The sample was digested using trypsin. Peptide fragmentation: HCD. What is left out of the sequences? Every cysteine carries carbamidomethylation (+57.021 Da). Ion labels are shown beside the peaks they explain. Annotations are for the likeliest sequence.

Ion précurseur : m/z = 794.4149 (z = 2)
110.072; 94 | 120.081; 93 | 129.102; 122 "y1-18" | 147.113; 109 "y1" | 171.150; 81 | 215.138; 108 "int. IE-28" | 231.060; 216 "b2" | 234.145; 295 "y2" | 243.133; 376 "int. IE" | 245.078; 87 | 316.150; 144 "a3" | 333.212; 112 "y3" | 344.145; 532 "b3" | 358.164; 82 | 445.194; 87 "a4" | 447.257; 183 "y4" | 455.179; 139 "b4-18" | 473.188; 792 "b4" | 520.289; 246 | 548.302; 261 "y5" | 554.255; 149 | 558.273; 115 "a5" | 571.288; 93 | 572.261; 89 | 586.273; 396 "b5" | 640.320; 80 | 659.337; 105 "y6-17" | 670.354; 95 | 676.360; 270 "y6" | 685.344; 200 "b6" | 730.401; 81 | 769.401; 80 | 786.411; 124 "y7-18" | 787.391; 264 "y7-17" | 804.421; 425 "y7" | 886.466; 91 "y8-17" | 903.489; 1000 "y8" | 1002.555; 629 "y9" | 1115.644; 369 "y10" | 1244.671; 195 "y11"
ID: DDIELVVQQTNVSK - almost certain
Calculated monoisotopic mass: 1586.8152 Da
Error: +0.1 ppm
Explained intensity: 85%
Cleavages seen: 12 of 13
Residues the ladder does not order: none